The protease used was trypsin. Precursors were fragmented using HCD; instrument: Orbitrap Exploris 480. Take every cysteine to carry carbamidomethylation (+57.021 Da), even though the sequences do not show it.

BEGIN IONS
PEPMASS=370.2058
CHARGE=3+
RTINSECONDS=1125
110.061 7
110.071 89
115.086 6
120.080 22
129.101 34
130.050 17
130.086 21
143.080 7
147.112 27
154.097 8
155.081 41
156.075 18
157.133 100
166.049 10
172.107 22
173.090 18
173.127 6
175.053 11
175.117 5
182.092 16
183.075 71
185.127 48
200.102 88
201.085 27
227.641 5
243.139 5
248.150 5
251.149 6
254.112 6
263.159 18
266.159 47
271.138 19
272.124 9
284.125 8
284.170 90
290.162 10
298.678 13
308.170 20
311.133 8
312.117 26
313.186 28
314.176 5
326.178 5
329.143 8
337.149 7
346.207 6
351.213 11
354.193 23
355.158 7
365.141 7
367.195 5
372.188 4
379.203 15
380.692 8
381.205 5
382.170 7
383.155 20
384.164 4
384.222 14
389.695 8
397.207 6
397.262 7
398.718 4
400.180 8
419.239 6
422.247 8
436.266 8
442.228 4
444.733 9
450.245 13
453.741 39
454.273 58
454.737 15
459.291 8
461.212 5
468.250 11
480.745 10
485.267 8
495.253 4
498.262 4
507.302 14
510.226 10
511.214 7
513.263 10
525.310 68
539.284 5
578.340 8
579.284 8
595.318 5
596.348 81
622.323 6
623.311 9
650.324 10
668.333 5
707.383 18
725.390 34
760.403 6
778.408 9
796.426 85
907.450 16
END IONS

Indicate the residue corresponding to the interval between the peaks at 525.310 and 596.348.
The residue mass of alanine (A) is 71.037, which matches the gap of 71.038.

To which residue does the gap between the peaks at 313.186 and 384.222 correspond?
Peak-to-peak difference 71.036; matches alanine (A), residue mass 71.037.

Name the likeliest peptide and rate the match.
LAQAEAAGLHK - near certain

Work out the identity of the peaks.
147.11	y(1)
284.17	y(2)
454.27	y(4)
227.64	y(4)^2
525.31	y(5)
263.16	y(5)^2
596.35	y(6)
298.68	y(6)^2
725.39	y(7)
796.43	y(8)
398.72	y(8)^2
498.26	y(10)^2
185.13	b(2)
313.19	b(3)
384.22	b(4)
513.26	b(5)
129.10	y(1)-H2O
130.09	y(1)-NH3
266.16	y(2)-H2O
436.27	y(4)-H2O
290.16	y(6)-NH3^2
707.38	y(7)-H2O
354.19	y(7)-H2O^2
778.41	y(8)-H2O
907.45	y(9)-NH3
453.74	y(9)-H2O^2
367.20	b(4)-NH3
495.25	b(5)-H2O
157.13	a(2)
485.27	a(5)
115.09	internal-AA-CO
143.08	internal-AA
172.11	internal-AQ-CO
173.09	internal-AE-CO
183.08	internal-AE-H2O
200.10	internal-AQ
201.09	internal-AE
251.15	internal-LH
254.11	internal-AEA-H2O
271.14	internal-AQA
272.12	internal-AEA
308.17	internal-GLH
311.13	internal-QAE-H2O
329.14	internal-QAE
400.18	internal-AQAE
110.07	imm(H)

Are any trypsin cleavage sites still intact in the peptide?
None present.

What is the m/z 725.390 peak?
m/z 725.390 is y(7): the last 7 residues (EAAGLHK), charge 1+.

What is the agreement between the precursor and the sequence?
From the calculated m/z, 370.2085, an error of -7.3 ppm follows.